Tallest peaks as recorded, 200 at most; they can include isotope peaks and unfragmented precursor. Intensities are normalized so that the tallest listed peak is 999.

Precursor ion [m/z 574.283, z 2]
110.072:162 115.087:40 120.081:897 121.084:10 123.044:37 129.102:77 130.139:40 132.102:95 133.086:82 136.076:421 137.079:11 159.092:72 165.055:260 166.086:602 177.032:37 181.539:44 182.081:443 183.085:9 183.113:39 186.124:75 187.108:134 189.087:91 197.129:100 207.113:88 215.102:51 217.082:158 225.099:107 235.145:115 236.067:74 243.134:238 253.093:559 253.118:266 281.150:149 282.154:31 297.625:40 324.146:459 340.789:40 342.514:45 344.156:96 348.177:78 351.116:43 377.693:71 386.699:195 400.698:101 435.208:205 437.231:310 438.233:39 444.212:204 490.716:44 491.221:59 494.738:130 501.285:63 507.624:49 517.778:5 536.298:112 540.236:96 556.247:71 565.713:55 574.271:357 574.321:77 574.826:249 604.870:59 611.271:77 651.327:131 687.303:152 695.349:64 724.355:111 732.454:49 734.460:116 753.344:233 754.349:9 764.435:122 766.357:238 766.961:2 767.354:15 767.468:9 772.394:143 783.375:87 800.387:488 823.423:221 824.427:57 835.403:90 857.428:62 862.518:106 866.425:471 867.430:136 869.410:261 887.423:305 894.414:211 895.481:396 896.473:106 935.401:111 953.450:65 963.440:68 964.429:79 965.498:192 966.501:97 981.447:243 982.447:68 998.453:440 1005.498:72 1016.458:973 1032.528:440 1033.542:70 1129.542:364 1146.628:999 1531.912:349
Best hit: DHMRFISEL, probability 99%
Calculated mass: 1146.5492 Da
Share of listed intensity explained: 36%
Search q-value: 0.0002
Source protein: Cytoplasmic FMR1-interacting protein 1 (CYFIP1, Q7L576)
Neutral mass: 1146.551 Da
Order not shown by the fragments: none
Fragment assignments:
y1 +L	132.102
y3 +SE	348.177
y6 +RFI	764.435
y7 +M	895.481
y8 +H	1032.528
b2 +DH	253.093
b4 +MR	540.236
b5 +F	687.303
b5 2+	344.156
b6 +I	800.387
b6 2+	400.698
b7 +S	887.423
b7 2+	444.212
b8 +E	1016.458
y2-H2O	243.134
b7-H2O	869.410
b7-H2O 2+	435.208
b8-H2O	998.453
a2	225.099
a6	772.394
immonium H	110.072
immonium F	120.081
immonium F M+1	121.084
Probable co-eluting peptide: WHIVDDQSF (2+), giving y1 166.086, y2 253.118, b2 324.146, b3 437.231, b4 536.298, b5 651.327, b6 766.357, b7 894.414, b8 981.447

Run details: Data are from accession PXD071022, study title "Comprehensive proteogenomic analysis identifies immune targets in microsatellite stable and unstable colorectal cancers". Material from Homo sapiens was analysed. Recorded for this sample: material: primary tumor tissue (colon); clinical group: colorectal adenocarcinoma; extract: HLA class I peptides (W6/32 immunoprecipitation). The peptides under study were measured in the absence of a protease digestion step. Data acquired on Orbitrap Ascend.